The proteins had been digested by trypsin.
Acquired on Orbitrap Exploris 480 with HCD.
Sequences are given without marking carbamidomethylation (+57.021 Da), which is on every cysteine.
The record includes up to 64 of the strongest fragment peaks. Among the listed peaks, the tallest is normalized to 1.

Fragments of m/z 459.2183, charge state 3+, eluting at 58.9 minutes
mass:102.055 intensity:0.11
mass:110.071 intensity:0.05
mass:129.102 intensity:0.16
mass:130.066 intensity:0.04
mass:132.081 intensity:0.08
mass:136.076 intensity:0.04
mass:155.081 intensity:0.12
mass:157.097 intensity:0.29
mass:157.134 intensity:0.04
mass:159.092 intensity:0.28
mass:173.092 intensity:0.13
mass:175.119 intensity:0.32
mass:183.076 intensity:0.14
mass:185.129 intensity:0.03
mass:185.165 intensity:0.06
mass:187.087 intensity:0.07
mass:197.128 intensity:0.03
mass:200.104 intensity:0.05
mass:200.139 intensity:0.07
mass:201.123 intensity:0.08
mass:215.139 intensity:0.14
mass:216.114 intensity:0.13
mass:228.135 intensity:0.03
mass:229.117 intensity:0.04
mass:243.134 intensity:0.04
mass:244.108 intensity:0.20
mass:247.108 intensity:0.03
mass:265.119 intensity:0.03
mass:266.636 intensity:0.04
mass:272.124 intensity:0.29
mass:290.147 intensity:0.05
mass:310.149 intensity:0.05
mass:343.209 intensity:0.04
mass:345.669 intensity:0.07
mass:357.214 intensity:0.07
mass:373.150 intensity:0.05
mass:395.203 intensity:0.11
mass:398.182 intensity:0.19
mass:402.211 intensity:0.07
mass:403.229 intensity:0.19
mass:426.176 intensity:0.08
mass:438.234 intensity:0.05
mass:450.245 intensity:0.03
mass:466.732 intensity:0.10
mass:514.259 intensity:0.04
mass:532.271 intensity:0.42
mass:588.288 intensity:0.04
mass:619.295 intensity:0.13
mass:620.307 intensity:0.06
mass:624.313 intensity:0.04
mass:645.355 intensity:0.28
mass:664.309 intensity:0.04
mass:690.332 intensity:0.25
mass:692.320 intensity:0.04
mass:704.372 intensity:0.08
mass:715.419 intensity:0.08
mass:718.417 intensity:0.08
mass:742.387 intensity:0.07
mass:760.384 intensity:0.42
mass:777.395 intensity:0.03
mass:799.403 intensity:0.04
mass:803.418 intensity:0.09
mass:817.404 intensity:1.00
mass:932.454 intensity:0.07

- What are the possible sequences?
  EAGWEIASHGYR (firm, 99%)

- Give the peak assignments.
  a(1) at 102.06, immonium H at 110.07, immonium Y at 136.08, immonium W at 159.09, a(2) at 173.09, y(1) at 175.12, b(2)-H2O at 183.08, y(4)^2+ at 266.64, y(5)^2+ at 310.15, y(6)^2+ at 345.67, internal-GWE at 373.15, y(3) at 395.20, y(7)^2+ at 402.21, b(4)-H2O at 426.18, y(8)^2+ at 466.73, y(10)^2+ at 588.29, y(5) at 619.30, y(6) at 690.33, y(7) at 803.42, y(8) at 932.45
Another precursor seems to contribute: VGDLELDR (2+, m/z 458.74): b(2) at 157.10, b(3) at 272.12, y(2) at 290.15, y(3) at 403.23, y(4) at 532.27, y(5) at 645.36, y(6) at 760.38, y(7) at 817.40